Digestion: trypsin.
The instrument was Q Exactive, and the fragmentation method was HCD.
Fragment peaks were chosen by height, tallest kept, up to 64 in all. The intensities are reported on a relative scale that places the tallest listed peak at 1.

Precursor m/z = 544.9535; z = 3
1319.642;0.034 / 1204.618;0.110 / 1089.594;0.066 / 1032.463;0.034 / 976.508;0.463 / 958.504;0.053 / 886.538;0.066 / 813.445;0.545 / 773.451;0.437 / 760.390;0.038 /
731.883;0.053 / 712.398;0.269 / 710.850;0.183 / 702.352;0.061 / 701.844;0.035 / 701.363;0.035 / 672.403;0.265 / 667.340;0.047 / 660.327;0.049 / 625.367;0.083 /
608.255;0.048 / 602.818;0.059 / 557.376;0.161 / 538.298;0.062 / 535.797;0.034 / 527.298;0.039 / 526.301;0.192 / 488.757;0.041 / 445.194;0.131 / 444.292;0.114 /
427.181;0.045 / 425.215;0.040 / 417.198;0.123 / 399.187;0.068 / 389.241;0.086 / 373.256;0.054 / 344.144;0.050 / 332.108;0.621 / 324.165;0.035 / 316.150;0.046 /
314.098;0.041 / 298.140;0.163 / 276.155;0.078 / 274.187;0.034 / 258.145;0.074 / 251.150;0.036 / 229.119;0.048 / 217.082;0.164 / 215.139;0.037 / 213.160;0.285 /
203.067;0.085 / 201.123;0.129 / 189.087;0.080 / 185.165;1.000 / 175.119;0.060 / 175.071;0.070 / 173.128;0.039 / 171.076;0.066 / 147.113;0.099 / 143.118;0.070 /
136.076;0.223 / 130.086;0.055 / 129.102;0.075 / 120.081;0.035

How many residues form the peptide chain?
14 residues long.

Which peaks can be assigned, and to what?
147.113 -> y1; 276.155 -> y2; 389.241 -> y3; 526.301 -> y4; 625.367 -> y5; 712.398 -> y6; 813.445 -> y7; 976.508 -> y8; 488.757 -> y8 2+; 1089.594 -> y9; 1204.618 -> y10; 602.818 -> y10 2+; 1319.642 -> y11; 660.327 -> y11 2+; 710.850 -> y12 2+; 760.390 -> y13 2+; 213.160 -> b2; 129.102 -> y1-H2O; 130.086 -> y1-NH3; 258.145 -> y2-H2O; 958.504 -> y8-H2O; 701.844 -> y12-H2O 2+; 185.165 -> a2; 171.076 -> internal-TS-H2O; 173.128 -> internal-VT-CO; 189.087 -> internal-TS; 201.123 -> internal-VT; 217.082 -> internal-TD; 229.119 -> internal-DL; 251.150 -> internal-HI; 298.140 -> internal-VTD-H2O; 314.098 -> internal-TDD-H2O; 316.150 -> internal-VTD; 324.165 -> internal-SVH; 332.108 -> internal-TDD; 344.144 -> internal-DDL; 425.215 -> internal-TSVH; 445.194 -> internal-TDDL; 136.076 -> imm(Y); 702.352 -> y12-H2O 2+ iso1

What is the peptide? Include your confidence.
LVTDDLYTSVHIEK (prob. 99%)

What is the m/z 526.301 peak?
mz=526.301; ion=y4; description=the last 4 residues (HIEK), charge 1+

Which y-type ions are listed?
y1, y2, y3, y4, y5, y6, y7, y8, y9, y10, y11, y12 and y13.

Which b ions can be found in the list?
b2.

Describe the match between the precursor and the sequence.
-1.2 ppm, based on a calculated m/z of 544.9542.